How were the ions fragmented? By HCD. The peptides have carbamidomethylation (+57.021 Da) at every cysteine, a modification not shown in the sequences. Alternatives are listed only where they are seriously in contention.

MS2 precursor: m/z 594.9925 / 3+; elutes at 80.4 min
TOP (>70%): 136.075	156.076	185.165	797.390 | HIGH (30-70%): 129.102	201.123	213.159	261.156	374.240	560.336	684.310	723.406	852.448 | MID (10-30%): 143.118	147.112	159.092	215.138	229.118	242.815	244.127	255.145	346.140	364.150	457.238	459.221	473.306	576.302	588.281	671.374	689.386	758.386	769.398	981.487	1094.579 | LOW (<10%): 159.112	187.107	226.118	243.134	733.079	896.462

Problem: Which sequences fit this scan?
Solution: VLFDTLLEEYSVLNK (confidence 99%)

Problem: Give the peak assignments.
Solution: 136.075 (Y immonium), 185.165 (a2+), 723.406 (y6+), 560.336 (y5+), 261.156 (y2+), 374.240 (y3+), 852.448 (y7+), 213.159 (b2+), 129.102 (y1-H2O+), 457.238 (b4-H2O+), 215.138 (int. TL), 346.140 (int. FDT-H2O), 981.487 (y8+), 364.150 (int. FDT), 473.306 (y4+), 671.374 (b6-H2O+), 147.112 (y1+), 689.386 (b6+), 1094.579 (y9+), 244.127 (y2-NH3+), 576.302 (b5+), 159.112 (int. SV-CO), 187.107 (int. SV), 243.134 (int. LE)